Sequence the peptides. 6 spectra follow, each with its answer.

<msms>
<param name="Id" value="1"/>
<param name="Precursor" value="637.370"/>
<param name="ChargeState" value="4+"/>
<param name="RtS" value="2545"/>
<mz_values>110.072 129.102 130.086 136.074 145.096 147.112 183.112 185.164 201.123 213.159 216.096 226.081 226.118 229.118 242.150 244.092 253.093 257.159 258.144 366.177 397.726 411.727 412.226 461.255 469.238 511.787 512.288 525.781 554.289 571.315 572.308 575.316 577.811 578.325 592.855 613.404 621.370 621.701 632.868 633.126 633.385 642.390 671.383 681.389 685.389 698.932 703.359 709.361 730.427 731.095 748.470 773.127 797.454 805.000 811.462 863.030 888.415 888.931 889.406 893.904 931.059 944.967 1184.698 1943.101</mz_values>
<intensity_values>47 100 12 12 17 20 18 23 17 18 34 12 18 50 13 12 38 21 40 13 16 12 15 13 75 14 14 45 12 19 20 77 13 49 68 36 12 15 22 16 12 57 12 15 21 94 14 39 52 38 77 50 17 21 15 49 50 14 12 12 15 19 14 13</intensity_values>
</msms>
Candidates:
- LDKSQIHDIVLVGGSTRIPKIQK with an M+1 precursor: 90%
Explained peaks: 129.102 (y1-H2O) | 698.932 (y13^2+) | 575.316 (b10^2+) | 748.470 (y14^2+) | 469.238 (b8^2+) | 592.855 (y11^2+) | 642.390 (y12^2+) | 730.427 (y20^3+) | 773.127 (y21^3+) | 229.118 (b2) | 110.072 (imm. H) | 525.781 (b9^2+) | 258.144 (y2-NH3) | 253.093 (internal HD) | 613.404 (y5) | 216.096 (internal SQ) | 185.164 (internal IV-CO) | 632.868 (parent-NH3^4+) | 257.159 (y2-H2O) | 685.389 (b6) | 805.000 (y15^2+) | 147.112 (y1) | 572.308 (b5) | 213.159 (internal IV) | 201.123 (a2) | 931.059 (y17^2+) | 412.226 (b7^2+ isotope) | 681.389 (b12^2+) | 811.462 (y22^3+) | 1184.698 (y11) | 242.150 (internal QI) | 366.177 (internal IHD) | 411.727 (b7^2+) | 554.289 (b5-H2O) | 130.086 (y1-NH3) | 633.385 (y12-H2O^2+)

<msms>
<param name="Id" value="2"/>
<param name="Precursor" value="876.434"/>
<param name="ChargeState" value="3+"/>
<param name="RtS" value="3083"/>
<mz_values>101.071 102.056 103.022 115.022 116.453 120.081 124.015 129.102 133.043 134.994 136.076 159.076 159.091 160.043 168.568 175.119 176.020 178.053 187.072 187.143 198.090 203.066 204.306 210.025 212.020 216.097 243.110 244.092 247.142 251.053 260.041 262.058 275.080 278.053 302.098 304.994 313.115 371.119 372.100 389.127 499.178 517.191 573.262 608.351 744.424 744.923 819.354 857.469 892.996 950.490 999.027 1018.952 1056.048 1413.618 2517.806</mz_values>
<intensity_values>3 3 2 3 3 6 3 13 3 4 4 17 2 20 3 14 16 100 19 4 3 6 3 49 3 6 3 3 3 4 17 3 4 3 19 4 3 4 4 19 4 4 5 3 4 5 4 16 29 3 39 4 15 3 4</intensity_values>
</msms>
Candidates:
- DADSQNPDAPEGKRSSGLTAVWVAR: 90%
Explained peaks: 999.027 (y19^2+) | 892.996 (y17^2+) | 187.072 (b2) | 302.098 (b3) | 389.127 (b4) | 159.076 (a2) | 857.469 (y16^2+) | 1056.048 (y20^2+) | 175.119 (y1) | 744.923 (y14^2+ isotope) | 517.191 (b5) | 744.424 (y14^2+) | 499.178 (b5-H2O) | 819.354 (b16-H2O^2+) | 371.119 (b4-H2O) | 101.071 (imm. Q) | 102.056 (imm. E) | 950.490 (y18^2+) | 159.091 (imm. W)

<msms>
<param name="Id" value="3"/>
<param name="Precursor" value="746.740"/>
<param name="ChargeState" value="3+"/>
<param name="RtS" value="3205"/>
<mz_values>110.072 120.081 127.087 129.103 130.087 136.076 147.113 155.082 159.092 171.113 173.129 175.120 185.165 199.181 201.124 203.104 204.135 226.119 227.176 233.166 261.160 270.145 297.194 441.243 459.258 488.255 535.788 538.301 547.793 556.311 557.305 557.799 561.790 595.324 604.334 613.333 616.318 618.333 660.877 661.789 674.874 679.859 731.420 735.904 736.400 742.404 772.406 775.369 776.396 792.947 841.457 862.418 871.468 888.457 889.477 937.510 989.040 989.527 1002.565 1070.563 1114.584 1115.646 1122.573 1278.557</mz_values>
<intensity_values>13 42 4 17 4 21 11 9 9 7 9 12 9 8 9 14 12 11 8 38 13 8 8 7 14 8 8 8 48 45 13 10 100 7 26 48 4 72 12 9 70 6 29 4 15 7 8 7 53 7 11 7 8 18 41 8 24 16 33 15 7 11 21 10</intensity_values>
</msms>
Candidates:
- FINEDRLPHLLLYGPPGTGK with an M+1 precursor: 90%
Explained peaks: 561.790 (b9^2+) | 618.333 (b10^2+) | 674.874 (b11^2+) | 776.396 (y8) | 613.333 (y7) | 556.311 (y6) | 120.081 (imm. F) | 889.477 (y9) | 233.166 (a2) | 1002.565 (y10) | 731.420 (b12^2+) | 989.040 (y18^2+) | 1122.573 (b9) | 136.076 (imm. Y) | 888.457 (b7) | 129.103 (y1-H2O) | 459.258 (y5) | 110.072 (imm. H) | 261.160 (b2) | 204.135 (y2) | 147.113 (y1) | 1115.646 (y11) | 841.457 (b14^2+) | 155.082 (internal GP) | 199.181 (internal LL-CO) | 227.176 (internal LL) | 871.468 (y9-H2O) | 538.301 (y6-H2O) | 270.145 (y6-NH3^2+) | 775.369 (b6) | 441.243 (y5-H2O) | 595.324 (y7-H2O) | 127.087 (internal GP-CO) | 130.087 (y1-NH3)

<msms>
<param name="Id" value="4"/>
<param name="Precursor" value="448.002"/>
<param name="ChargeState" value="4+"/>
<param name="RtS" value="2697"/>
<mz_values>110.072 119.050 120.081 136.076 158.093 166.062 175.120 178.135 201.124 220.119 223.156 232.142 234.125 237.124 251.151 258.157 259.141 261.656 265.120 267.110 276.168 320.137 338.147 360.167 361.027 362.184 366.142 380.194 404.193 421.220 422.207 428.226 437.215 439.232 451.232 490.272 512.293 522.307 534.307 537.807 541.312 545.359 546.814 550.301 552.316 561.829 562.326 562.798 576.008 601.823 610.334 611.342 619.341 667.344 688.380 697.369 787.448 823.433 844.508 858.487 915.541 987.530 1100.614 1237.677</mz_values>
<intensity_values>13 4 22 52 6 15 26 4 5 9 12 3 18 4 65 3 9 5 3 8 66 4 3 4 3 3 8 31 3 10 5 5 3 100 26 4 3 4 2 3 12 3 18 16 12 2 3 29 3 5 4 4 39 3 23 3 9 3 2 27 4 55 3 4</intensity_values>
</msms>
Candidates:
- LHEAVFLRGVDIYTR: 99%
Explained peaks: 439.232 (y3) | 276.168 (y2) | 251.151 (b2) | 136.076 (imm. Y) | 619.341 (b11^2+) | 380.194 (b3) | 451.232 (b4) | 175.120 (y1) | 120.081 (imm. F) | 546.814 (y9^2+) | 550.301 (b5) | 110.072 (imm. H) | 552.316 (y4) | 223.156 (a2) | 421.220 (y3-H2O) | 259.141 (y2-NH3) | 220.119 (y3^2+) | 267.110 (internal HE) | 158.093 (y1-NH3) | 428.226 (internal RGVD) | 422.207 (y3-NH3) | 611.342 (y10-H2O^2+) | 522.307 (a5) | 490.272 (y8^2+) | 237.124 (internal YT-CO) | 320.137 (internal HEA-H2O) | 610.334 (b11-H2O^2+) | 1237.677 (b11) | 667.344 (y5) | 338.147 (internal HEA) | 697.369 (b6) | 512.293 (b9^2+) | 823.433 (y7) | 265.120 (internal YT) | 537.807 (y9-H2O^2+) | 437.215 (internal HEAV) | 562.326 (b10^2+ isotope) | 362.184 (b3-H2O) | 258.157 (y2-H2O) | 534.307 (y4-H2O) | 561.829 (b10^2+)

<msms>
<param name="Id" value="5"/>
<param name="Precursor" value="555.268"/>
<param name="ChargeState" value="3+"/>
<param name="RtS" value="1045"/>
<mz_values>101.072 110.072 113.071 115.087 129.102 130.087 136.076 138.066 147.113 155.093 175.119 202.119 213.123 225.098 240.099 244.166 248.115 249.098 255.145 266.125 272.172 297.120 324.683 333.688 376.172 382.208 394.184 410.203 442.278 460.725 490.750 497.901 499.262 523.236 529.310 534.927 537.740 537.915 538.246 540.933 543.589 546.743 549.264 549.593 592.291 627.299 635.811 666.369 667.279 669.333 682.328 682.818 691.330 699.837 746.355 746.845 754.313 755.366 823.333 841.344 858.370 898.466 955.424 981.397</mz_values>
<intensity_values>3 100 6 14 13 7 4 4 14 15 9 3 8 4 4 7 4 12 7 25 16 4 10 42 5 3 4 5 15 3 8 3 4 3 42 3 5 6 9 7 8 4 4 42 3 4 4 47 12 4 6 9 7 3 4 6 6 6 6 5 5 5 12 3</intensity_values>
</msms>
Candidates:
- HQQSADSSR(cit)HSGIPR: 99%
Explained peaks: 110.072 (imm. H) | 666.369 (y6) | 529.310 (y5) | 333.688 (y6^2+) | 549.593 (parent-NH3^3+) | 266.125 (b2) | 272.172 (y2) | 442.278 (y4) | 249.098 (b2-NH3) | 667.279 (b6) | 324.683 (y6-H2O^2+) | 175.119 (y1) | 490.750 (y9-NH3^2+) | 691.330 (y13-NH3^2+) | 255.145 (y2-NH3) | 823.333 (b8-H2O) | 754.313 (b7) | 376.172 (b3-H2O) | 841.344 (b8) | 394.184 (b3) | 627.299 (y12-NH3^2+) | 499.262 (y9^2+) | 549.264 (parent-H2O^3+) | 225.098 (internal HS) | 635.811 (y12^2+) | 248.115 (b2-H2O) | 981.397 (b9-NH3) | 101.072 (imm. Q) | 699.837 (y13^2+) | 592.291 (y11^2+)

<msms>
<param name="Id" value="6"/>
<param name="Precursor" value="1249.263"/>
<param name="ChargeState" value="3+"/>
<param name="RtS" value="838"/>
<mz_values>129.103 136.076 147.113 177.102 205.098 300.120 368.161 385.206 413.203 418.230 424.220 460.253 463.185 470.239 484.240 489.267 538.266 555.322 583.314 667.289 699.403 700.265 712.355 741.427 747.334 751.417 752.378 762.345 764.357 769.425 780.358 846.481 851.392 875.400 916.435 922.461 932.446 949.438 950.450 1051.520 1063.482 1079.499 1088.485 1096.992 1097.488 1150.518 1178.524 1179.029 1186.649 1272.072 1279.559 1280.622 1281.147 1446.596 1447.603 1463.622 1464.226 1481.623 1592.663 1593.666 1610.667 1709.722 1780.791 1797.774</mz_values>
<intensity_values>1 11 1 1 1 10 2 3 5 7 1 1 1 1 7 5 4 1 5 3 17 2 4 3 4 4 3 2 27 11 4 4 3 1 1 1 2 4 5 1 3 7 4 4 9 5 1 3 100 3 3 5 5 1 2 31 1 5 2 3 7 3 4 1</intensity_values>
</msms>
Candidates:
- (carb)-NQVSLTC(cam)LVKGFYPSDISVEWESNGQPENNYK: 90%
Explained peaks: 764.357 (y6) | 136.076 (imm. Y) | 300.120 (internal PSD) | 1097.488 (y19^2+ isotope) | 413.203 (internal PSDI) | 1150.518 (y10) | 1780.791 (y15) | 949.438 (y8) | 538.266 (y4) | 747.334 (y6-NH3) | 1096.992 (y19^2+) | 1088.485 (y19-NH3^2+) | 1279.559 (y11) | 1063.482 (y9) | 1179.029 (y20^2+ isotope) | 368.161 (b3-NH3) | 147.113 (y1) | 463.185 (internal YPSD) | 875.400 (y7-NH3) | 1178.524 (y20^2+) | 424.220 (y3) | 129.103 (y1-H2O) | 205.098 (internal GF) | 177.102 (internal GF-CO)

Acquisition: The specimen is from Homo sapiens. Cleaved with trypsin. Which fragmentation method? HCD.